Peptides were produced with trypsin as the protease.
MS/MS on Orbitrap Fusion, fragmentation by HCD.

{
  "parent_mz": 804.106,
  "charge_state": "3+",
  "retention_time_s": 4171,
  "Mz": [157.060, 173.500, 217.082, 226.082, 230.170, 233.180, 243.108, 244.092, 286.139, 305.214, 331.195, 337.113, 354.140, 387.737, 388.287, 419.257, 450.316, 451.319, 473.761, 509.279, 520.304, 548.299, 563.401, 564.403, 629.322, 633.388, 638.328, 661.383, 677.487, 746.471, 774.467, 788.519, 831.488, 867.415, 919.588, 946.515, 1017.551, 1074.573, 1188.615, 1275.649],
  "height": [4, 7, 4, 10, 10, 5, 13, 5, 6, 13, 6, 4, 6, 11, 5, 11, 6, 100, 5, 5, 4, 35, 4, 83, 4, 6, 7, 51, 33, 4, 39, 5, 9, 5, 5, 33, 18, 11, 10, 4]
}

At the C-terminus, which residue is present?
K, lysine.

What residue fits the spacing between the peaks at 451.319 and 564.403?
A gap of 113.084 fits leucine or isoleucine (L/I), residue mass 113.084.

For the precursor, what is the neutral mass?
The neutral mass is 2409.296 Da, from (m/z − 1.00728) × 3.

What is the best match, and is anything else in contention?
[+304.2071]-NELLGDAGNSSENQLIK[+304.2071]
Match probability: 99%

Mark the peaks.
- int(SE), 217.082
- int(EN-18), 226.082
- int(NQ), 243.108
- int(EN), 244.092
- int(LGD), 286.139
- intact tag, 305.214
- b1, 419.257
- y1, 451.319
- a2, 520.304
- b2, 548.299
- y2, 564.403
- a3, 633.388
- b3, 661.383
- y3, 677.487
- a4, 746.471
- b4, 774.467
- y4-17, 788.519
- b5, 831.488
- y5, 919.588
- b6, 946.515
- b7, 1017.551
- b8, 1074.573
- b9, 1188.615
- b10, 1275.649

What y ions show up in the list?
y1, y2, y3 and y5.

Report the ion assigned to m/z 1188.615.
The annotation at m/z 1188.615 is b9, which stands for the first 9 residues (NELLGDAGN), charge 1+.

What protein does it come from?
Vesicle transport through interaction with t-SNAREs homolog 1A (Vti1a, Q9JI51), residues 101 to 117.